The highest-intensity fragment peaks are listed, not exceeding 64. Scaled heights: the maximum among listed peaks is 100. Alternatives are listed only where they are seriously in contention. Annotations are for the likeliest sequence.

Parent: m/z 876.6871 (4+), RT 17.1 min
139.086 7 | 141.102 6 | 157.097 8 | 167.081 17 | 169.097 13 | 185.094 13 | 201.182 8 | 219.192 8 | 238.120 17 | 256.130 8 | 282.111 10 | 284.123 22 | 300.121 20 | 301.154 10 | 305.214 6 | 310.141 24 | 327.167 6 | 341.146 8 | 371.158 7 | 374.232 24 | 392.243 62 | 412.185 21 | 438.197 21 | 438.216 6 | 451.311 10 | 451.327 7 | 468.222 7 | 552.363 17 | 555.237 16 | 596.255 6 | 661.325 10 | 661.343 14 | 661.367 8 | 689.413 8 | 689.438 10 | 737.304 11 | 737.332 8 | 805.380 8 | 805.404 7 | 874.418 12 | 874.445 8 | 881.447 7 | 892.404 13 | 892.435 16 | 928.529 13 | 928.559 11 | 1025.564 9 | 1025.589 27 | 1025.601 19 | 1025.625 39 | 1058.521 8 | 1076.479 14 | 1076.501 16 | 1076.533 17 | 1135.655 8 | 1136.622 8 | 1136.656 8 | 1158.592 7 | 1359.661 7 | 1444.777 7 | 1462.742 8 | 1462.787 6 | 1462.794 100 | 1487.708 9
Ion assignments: 238.120 (SPA-H2O internal), 256.130 (SPA internal), 284.123 (PAD internal), 305.214 (tag ion), 310.141 (DPP internal), 341.146 (DQP internal), 392.243 (b1), 438.197 (PPDQ internal), 451.311 (y1), 552.363 (y2), 555.237 (PSAPSD internal), 661.343 (b4), 689.413 (y3), 805.404 (b6), 874.418 (b7-H2O), 881.447 (y14²⁺), 892.435 (b7), 928.559 (y6), 1025.601 (y7), 1058.521 (b9-H2O), 1076.501 (b9), 1135.655 (y8-H2O), 1136.622 (y8-NH3), 1136.656 (y8-H2O M+1), 1444.777 (y11-H2O), 1462.794 (y11), 1487.708 (b13)
Possible identities:
1. (itraq8)-SPGDGSSPSPADQPSAPSDPPDQPPAAHTK(itraq8) | high, 90%
Mods: an iTRAQ 8-plex tag on the N-terminus and an iTRAQ 8-plex tag on K30
Theoretical neutral mass: 3502.7062 Da
Backbone bonds with an ion: 13 of 29
Source protein: Extended synaptotagmin 1 (ESYT1, A0ABI7ZPZ3)

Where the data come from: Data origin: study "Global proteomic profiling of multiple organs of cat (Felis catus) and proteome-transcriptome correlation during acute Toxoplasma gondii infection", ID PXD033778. Organism(s): Felis catus. Recorded for this sample: time: 7 days post-infection. The digestion used trypsin. Acquired on TripleTOF 5600.